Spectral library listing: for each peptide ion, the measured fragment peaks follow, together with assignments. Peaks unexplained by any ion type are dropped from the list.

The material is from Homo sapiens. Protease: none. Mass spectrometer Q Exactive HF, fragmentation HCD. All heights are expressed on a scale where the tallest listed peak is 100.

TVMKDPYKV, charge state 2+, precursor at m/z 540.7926
84.081 16 Imm-K-NH3
104.053 6 Imm-M
118.087 2 y1
136.076 11 Imm-Y
173.129 100 a2
183.113 2 b2-H2O
201.124 38 b2
229.155 2 y2-NH3
233.129 4 PY-CO internal
244.130 3 KD internal
246.182 21 y2
260.143 8 MK internal
261.124 7 PY internal
292.166 5 YK internal
332.164 3 b3
375.170 7 MKD internal
376.151 3 DPY internal
389.219 13 PYK internal
409.245 3 y3
440.734 6 y7²⁺
460.259 2 b4
504.245 9 KDPY internal
506.298 25 y4
531.788 2 p-H2O²⁺
557.276 4 b5-H2O
575.286 20 b5
621.324 7 y5
749.420 7 y6
807.405 2 a7
835.402 7 b7
862.452 2 y7-H2O
880.460 28 y7
Certainty: high, 99%

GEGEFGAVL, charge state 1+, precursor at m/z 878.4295
72.081 23 Imm-V
86.097 28 Imm-L/I
120.081 32 Imm-F
187.071 100 b2
228.135 30 GAV internal
231.171 28 y2
244.093 64 b3
276.135 92 FGA internal
334.140 82 GEF internal
345.141 16 a4
355.125 34 b4-H2O
373.134 55 b4
375.202 59 FGAV internal
391.162 38 GEFG internal
492.211 18 a5
502.194 45 b5-H2O
506.297 19 y5
520.206 18 b5
559.218 14 b6-H2O
577.225 14 b6
620.269 32 a7
630.254 88 b7-H2O
648.264 49 b7
729.322 20 b8-H2O
Certainty: high, 98%

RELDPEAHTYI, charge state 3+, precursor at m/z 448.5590
102.056 15 Imm-E
110.072 45 Imm-H
132.102 51 y1
136.076 44 Imm-Y
199.108 6 PE-CO internal
209.104 20 AH internal
221.104 6 HT-H2O internal
227.103 10 PE internal
239.114 8 HT internal
286.151 32 b2
292.140 8 AHT-H2O internal
295.166 6 y2
310.150 8 AHT internal
338.146 6 EAH internal
371.241 17 a3
381.225 5 b3-H2O
399.236 35 b3
415.706 6 y7²⁺
435.199 6 PEAH internal
474.731 12 b8²⁺
497.237 4 b4-NH3
514.263 100 b4
516.249 31 b9-H2O²⁺
525.254 10 b9²⁺
536.248 7 PEAHT internal
604.308 5 y5
611.316 7 b5
740.357 7 b6
811.396 18 b7
830.407 5 y7
Certainty: high, 99%